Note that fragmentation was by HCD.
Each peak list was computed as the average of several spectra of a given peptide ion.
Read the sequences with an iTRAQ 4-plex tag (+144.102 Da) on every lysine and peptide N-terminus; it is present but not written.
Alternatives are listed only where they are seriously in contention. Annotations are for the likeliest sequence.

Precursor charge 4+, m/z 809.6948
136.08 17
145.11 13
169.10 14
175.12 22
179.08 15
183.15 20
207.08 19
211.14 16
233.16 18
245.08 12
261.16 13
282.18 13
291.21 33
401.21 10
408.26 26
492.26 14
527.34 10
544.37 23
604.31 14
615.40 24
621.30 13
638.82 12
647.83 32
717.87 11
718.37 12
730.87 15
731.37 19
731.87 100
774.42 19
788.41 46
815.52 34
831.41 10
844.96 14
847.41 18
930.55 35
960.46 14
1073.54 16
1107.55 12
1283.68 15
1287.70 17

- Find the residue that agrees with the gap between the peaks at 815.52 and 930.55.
  The gap is 115.03, which matches aspartate (D), residue mass 115.03.

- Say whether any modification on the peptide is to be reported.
  No, there is none to report.

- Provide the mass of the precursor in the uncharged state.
  Take the m/z, subtract 1.00728, multiply what remains by 4, and you get 3234.750 Da.

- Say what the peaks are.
  175.12 [y1 +R], 544.37 [y3 +PK], 615.40 [y4 +A], 815.52 [y6 +SI], 408.26 [y6++], 930.55 [y7 +D], 1287.70 [y10 +DEI], 492.26 [b3 +AFE], 621.30 [b4 +E], 604.31 [b8++], 647.83 [b9++ +S], 731.87 [b11++ +PA], 788.41 [b12++ +I], 844.96 [b13++ +I], 527.34 [y3-NH3], 638.82 [b9-H2O++], 169.10 [internal PA], 233.16 [internal IF-CO], 245.08 [internal DE], 261.16 [internal IF], 282.18 [internal PAI], 145.11 [cleaved tag]

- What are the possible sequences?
  AFEEAEKNSPAIIFIDEIDSIAPKR (very strong, 99%)

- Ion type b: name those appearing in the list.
  b3, b4, b8, b9, b11, b12 and b13.